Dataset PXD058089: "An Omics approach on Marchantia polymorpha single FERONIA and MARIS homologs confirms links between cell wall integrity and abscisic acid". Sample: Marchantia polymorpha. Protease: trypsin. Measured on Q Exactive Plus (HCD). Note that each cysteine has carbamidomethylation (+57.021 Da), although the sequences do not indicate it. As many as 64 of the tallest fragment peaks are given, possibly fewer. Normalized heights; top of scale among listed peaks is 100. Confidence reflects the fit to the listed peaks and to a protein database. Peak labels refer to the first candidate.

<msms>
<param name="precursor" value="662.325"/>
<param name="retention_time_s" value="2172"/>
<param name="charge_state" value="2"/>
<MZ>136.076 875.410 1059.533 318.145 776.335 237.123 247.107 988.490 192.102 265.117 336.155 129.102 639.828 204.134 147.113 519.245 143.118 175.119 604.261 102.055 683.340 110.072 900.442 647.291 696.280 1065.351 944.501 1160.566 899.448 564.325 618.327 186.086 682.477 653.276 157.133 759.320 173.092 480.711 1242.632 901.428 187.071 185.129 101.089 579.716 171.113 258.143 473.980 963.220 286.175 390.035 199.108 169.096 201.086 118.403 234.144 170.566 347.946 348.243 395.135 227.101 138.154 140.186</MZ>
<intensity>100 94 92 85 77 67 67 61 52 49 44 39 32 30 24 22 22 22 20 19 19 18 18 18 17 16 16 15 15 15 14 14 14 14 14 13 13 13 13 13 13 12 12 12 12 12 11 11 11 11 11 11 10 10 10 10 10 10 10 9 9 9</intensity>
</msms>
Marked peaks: 136.076 = imm Y, 875.410 = y7, 1059.533 = y9, 318.145 = b3-18, 776.335 = y6, 237.123 = a2, 247.107 = b2-18, 988.490 = y8, 265.117 = b2, 336.155 = b3, 129.102 = y1-18, 147.113 = y1, 519.245 = y4, 102.055 = imm E, 647.291 = y5, 1160.566 = y10, 157.133 = internal AL-28, 759.320 = y6-17, 173.092 = internal TA, 901.428 = b8-18, 185.129 = internal AL, 258.143 = y2-18, 286.175 = internal TAL
Hits:
1) YTALVEQNEEK, almost certain, 99%
Mods: none | Chemical formula: C57H90N14O22 | Explained intensity: 62% | Backbone bonds with an ion: 8 of 10 | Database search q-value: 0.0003 | Observed mass: 1322.635 Da | Order not shown by the fragments: N8-E10